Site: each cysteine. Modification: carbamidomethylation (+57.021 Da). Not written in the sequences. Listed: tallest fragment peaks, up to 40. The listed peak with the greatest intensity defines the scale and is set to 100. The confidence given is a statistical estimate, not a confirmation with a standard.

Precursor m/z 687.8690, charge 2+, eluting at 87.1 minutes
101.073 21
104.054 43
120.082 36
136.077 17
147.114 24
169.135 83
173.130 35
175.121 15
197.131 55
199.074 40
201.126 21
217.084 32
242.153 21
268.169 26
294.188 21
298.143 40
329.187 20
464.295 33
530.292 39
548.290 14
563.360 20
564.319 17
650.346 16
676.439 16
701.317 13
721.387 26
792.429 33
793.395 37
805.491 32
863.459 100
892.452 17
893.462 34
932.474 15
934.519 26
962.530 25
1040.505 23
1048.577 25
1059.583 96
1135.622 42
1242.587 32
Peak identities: y1 (147.11); y5 (650.35); y6 (721.39); y7 (792.43); y8 (863.46); y9 (962.53); y10 (1059.58); y10^2+ (530.29); b2 (217.08); b2-H2O (199.07); b3-H2O (298.14); VAA internal (242.15); PVA internal (268.17); imm. M (104.05)
Top hit: DTVPVAAAMCVLK
Conf.: near certain, 99%
Modified residues: only the fixed ones; Chemical formula: C59H103N15O18S2; Mass error: +13.6 ppm; Matched intensity: 44%; Bond coverage: 8 of 12; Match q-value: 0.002; Source protein: Splicing factor 3B subunit 3 (SF3B3, Q15393); Protein positions: 331-343; Taxon: Homo sapiens

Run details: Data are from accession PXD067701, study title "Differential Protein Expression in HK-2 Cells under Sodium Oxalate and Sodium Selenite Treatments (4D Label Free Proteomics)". This one is from Homo sapiens. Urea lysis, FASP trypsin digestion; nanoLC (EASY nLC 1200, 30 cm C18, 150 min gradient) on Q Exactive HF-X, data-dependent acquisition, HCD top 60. Sample details: strain: HK-2; material: cells. Proteins were proteolysed with trypsin. The experiment used HCD for fragmentation.